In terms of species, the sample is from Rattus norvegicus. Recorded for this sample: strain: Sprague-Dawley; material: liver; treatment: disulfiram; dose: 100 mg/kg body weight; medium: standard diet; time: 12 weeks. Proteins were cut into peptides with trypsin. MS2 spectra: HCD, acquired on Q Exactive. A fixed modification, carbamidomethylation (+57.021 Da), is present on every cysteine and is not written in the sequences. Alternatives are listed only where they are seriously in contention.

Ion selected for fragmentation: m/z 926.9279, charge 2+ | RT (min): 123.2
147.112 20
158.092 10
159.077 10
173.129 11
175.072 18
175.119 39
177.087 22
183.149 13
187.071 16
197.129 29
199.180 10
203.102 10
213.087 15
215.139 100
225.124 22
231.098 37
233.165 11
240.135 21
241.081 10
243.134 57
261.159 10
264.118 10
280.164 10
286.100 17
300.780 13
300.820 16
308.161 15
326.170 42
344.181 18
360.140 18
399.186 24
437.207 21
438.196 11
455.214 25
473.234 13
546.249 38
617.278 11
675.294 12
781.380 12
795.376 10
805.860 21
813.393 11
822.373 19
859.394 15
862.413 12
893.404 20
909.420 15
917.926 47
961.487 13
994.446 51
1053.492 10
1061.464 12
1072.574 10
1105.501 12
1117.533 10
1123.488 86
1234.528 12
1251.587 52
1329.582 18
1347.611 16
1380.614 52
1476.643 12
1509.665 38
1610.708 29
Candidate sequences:
- ELTEEKETAFEFLSSA with a sodium ion in place of a proton (+21.982 Da); the site is not settled, probability 0.90
Species: Rattus norvegicus
Identified fragments: 177.087 -> y2, 264.118 -> y3, 675.294 -> y6, 822.373 -> y7, 893.404 -> y8, 994.446 -> y9, 1123.488 -> y10, 1251.587 -> y11, 1380.614 -> y12, 1509.665 -> y13, 1610.708 -> y14, 805.860 -> y14^2, 862.413 -> y15^2, 243.134 -> b2, 344.181 -> b3, 859.394 -> b7, 1329.582 -> b11, 1476.643 -> b12, 795.376 -> b13^2, 159.077 -> y2-H2O, 225.124 -> b2-H2O, 326.170 -> b3-H2O, 455.214 -> b4-H2O, 215.139 -> a2, 917.926 -> precursor-H2O^2, 175.072 -> internal SS, 203.102 -> internal TE-CO, 213.087 -> internal TE-H2O, 231.098 -> internal TE, 233.165 -> internal FL-CO, 261.159 -> internal FL, 360.140 -> internal TEE